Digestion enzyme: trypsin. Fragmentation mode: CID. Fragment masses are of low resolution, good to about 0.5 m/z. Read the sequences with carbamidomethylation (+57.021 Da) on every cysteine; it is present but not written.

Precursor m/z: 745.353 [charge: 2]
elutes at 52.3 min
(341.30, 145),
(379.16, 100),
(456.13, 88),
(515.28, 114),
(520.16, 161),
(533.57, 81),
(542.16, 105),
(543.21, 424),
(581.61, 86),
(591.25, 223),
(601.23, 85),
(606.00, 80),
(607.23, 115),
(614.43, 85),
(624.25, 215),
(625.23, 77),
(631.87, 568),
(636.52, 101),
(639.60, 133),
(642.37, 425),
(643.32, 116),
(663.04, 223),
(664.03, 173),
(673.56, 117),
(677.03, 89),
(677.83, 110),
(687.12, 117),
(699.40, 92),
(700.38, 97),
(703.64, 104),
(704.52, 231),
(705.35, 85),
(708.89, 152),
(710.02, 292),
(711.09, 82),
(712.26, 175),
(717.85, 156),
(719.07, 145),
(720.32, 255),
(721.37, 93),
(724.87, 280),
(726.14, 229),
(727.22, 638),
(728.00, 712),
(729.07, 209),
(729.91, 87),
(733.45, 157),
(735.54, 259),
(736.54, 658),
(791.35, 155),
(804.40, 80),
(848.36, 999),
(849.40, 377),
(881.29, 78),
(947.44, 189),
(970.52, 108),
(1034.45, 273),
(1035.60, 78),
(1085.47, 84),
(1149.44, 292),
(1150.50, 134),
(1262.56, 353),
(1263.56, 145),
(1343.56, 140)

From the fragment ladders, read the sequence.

Neutral precursor mass: 1488.691 Da, from m/z 745.353 at charge 2+.

The y series is read from the C-terminus and starts from water plus a proton (19.018):
y? 520.16: +501.14 = unidentified residues
y? 591.25: +71.09 = A
y? 720.32: +129.07 = E
y? 791.35: +71.03 = A
y? 848.36: +57.01 = G
y? 947.44: +99.08 = V
y? 1034.45: +87.01 = S
y? 1149.44: +114.99 = D
y? 1262.56: +113.12 = L/I
The last y ion falls 227.14 short of MH+, which corresponds to tentatively A + R, or K/Q + V, or L/I + N, order unknown

Stepping through the b ions from the N-terminus, beginning from a proton (1.007):
b? 341.30: +340.29 = unidentified residues
b? 456.13: +114.83 = D
b? 543.21: +87.08 = S
b? 642.37: +99.16 = V
b? 699.40: +57.03 = G
b? 970.52: +271.12 = tentatively D + R, order unknown
b? 1085.47: +114.95 = D
b? 1343.56: +258.09 = a gap consistent with E + E
What remains between the final b ion and the whole peptide (MH+, less water)? 128.13 = K/Q

Partial sequence: [gap 227.14]LDSVGAEAD[gap 258.09](K/Q). Read L as L or I.

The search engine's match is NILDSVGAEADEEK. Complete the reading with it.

227.14 = NI (calculated 227.127)
258.09 = EE (calculated 258.085)
The peptide's calculated mass is 1488.694 Da.

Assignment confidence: 99%
Fragment matches: 341.30: b3, 456.13: b4, 515.28: a5, 520.16: y4, 543.21: b5, 591.25: y5, 614.43: a6, 624.25: b6-18, 631.87: y12^2, 642.37: b6, 643.32: b6 isotope, 699.40: b7, 720.32: y6, 721.37: y6 isotope, 736.54: precursor-18^2, 791.35: y7, 848.36: y8, 849.40: y8 isotope, 881.29: b9-18, 947.44: y9, 970.52: b10, 1034.45: y10, 1035.60: y10 isotope, 1085.47: b11, 1149.44: y11, 1150.50: y11 isotope, 1262.56: y12, 1263.56: y12 isotope, 1343.56: b13